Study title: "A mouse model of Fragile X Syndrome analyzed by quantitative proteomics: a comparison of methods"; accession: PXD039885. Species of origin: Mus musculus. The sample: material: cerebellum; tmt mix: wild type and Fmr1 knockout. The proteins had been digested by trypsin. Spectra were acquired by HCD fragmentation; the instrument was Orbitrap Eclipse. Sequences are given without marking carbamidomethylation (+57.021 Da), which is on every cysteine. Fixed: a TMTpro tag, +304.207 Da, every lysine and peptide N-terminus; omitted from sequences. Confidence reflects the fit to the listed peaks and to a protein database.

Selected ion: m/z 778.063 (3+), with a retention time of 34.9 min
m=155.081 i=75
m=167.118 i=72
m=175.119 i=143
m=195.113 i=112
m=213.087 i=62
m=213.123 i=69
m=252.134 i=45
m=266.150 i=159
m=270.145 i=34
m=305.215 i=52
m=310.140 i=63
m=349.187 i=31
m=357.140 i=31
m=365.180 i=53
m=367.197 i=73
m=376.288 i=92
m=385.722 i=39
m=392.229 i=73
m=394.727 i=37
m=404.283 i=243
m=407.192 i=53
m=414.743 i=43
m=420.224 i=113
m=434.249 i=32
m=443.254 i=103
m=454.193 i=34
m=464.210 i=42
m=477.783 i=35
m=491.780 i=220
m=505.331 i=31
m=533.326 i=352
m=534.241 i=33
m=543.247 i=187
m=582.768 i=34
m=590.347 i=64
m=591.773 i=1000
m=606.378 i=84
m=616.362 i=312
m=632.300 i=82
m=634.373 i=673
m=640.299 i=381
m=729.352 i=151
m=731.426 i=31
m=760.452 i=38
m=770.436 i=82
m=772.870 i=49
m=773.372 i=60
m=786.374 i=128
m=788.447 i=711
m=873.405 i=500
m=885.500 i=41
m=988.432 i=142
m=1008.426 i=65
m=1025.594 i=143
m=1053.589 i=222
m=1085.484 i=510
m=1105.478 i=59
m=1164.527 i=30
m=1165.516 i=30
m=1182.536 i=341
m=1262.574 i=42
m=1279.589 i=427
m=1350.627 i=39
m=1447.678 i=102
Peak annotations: 175.119 [y1] | 464.210 [y4] | 632.300 [y6] | 729.352 [y7] | 365.180 [y7++] | 786.374 [y8] | 873.405 [y9] | 988.432 [y10] | 1085.484 [y11] | 543.247 [y11++] | 1182.536 [y12] | 591.773 [y12++] | 1279.589 [y13] | 640.299 [y13++] | 1350.627 [y14] | 1447.678 [y15] | 772.870 [y16++] | 404.283 [b1] | 533.326 [b2] | 634.373 [b3] | 731.426 [b4] | 788.447 [b5] | 885.500 [b6] | 1053.589 [b8] | 534.241 [y11-H2O++] | 1164.527 [y12-H2O] | 1165.516 [y12-NH3] | 582.768 [y12-H2O++] | 1262.574 [y13-NH3] | 616.362 [b3-H2O] | 770.436 [b5-H2O] | 376.288 [a1] | 505.331 [a2] | 606.378 [a3] | 760.452 [a5] | 1025.594 [a8] | 155.081 [PG internal] | 167.118 [PP-CO internal] | 195.113 [PP internal] | 213.087 [PD internal] | 252.134 [PGP internal] | 266.150 [PPA internal] | 310.140 [PPD internal] | 349.187 [PGPP internal] | 357.140 [PDSG internal] | 407.192 [PPPD internal] | 420.224 [PGPPA internal] | 454.193 [PPDSG internal] | 305.215 [cleaved tag] | 773.372 [y16++ 13C]
Interpretation: VETPGPPAPPPDSGPPASSDR 0.99
Molecular formula: C95[13C]7H159N25[15N]2O35
Monoisotopic mass: 2331.1667 Da
Protein match: Src homology 2 domain containing F (Shf, A2AQ87)
Taxon: Mus musculus
Order not shown by the fragments: P16-A17, S18-D20